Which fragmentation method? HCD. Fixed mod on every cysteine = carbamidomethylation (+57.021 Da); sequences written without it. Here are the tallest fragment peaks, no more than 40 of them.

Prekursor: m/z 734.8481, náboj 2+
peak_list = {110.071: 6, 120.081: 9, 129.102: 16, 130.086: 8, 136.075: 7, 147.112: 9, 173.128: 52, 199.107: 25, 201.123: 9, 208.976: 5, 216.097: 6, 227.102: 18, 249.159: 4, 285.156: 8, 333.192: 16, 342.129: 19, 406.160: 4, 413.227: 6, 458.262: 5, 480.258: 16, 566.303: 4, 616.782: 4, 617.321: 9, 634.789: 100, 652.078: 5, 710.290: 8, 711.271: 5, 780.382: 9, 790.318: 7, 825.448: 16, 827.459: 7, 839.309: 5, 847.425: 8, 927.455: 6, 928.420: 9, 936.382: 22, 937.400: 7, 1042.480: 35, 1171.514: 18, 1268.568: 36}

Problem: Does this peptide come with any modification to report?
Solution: Nope.

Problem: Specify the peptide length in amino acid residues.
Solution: 11 residues long.

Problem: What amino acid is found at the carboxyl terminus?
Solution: Lysine, i.e. K.

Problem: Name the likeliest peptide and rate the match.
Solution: SLPEDFYHFWK
Chance of being right: 0.99

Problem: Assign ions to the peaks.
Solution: [(147.11, "y_1"), (333.19, "y_2"), (480.26, "y_3"), (617.32, "y_4"), (780.38, "y_5"), (927.46, "y_6"), (1042.48, "y_7"), (1171.51, "y_8"), (1268.57, "y_9"), (634.79, "y_9++"), (201.12, "b_2"), (129.10, "y_1-H2O"), (130.09, "y_1-NH3"), (173.13, "a_2"), (199.11, "int PE-CO"), (227.10, "int PE"), (342.13, "int PED"), (110.07, "imm. H"), (120.08, "imm. F"), (136.08, "imm. Y")]

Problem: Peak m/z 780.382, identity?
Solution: The peak at m/z 780.382 comes from y_5, that is, the last 5 residues (YHFWK), charge 1+.

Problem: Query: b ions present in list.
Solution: b2.